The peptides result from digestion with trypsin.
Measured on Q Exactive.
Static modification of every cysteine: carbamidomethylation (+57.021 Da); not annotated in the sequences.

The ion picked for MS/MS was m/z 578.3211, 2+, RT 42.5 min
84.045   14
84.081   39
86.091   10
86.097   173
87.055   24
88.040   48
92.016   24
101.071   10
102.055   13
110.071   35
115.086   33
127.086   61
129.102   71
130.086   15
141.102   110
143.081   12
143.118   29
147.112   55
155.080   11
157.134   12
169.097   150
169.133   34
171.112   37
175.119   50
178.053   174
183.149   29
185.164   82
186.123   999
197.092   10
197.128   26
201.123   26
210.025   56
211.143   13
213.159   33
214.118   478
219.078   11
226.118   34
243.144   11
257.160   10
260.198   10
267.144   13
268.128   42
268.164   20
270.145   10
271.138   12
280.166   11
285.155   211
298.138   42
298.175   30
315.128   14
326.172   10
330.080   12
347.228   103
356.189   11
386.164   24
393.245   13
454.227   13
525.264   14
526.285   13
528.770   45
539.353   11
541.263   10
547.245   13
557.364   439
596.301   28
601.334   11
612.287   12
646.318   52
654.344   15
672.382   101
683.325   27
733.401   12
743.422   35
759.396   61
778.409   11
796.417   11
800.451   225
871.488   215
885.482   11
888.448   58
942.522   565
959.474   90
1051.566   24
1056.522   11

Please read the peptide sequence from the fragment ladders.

The uncharged mass of the precursor at m/z 578.3211 (2+) is 1154.628 Da.

y series, read from the C-terminus, starting from water plus a proton (19.018):
y1 147.112: +128.094 = K
y2 260.198: +113.086 = L/I
y3 347.228: +87.030 = S
y5 557.364: +210.136 = a gap that could be L/I + P
y6 672.382: +115.018 = D
y7 743.422: +71.040 = A
y8 800.451: +57.029 = G
y9 871.488: +71.037 = A
y10 942.522: +71.034 = A
Delta (MH+ - last y): 213.11 = a gap that could be G + R, or N + V

b ions: N-terminus first, starting mass one proton (1.007):
b2 214.118: +213.111 = a gap that could be G + R, or N + V
b3 285.155: +71.037 = A
b4 356.189: +71.034 = A

So far the sequence reads (213.111 Da)AAGAD(210.136 Da)SLK, with masses in place of the unread parts. Mass does not tell L from I, so L stands for either.

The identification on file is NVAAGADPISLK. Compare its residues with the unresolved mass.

213.111 Da is NV, whose residues add up to 213.111.
210.136 Da is PI, whose residues add up to 210.137.
Whole peptide: calculated 1154.630 Da, measured 1154.628.

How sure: 99%
Matched peaks:
147.112 y1 +K
260.198 y2 +L
347.228 y3 +S
557.364 y5 +PI
672.382 y6 +D
743.422 y7 +A
800.451 y8 +G
871.488 y9 +A
942.522 y10 +A
214.118 b2 +NV
285.155 b3 +A
356.189 b4 +A
129.102 y1-H2O
130.086 y1-NH3
539.353 y5-H2O
197.092 b2-NH3
267.144 b3-H2O
268.128 b3-NH3
87.055 a1
186.123 a2
257.160 a3
115.086 AA-CO internal
143.081 AA internal
143.118 VA-CO internal
171.112 VA internal
183.149 PI-CO internal
201.123 IS internal
211.143 PI internal
271.138 AAGA internal
280.166 PIS-H2O internal
298.175 PIS internal
315.128 AGAD internal
326.172 DPI internal
84.081 imm. K-NH3
86.097 imm. L/I
88.040 imm. D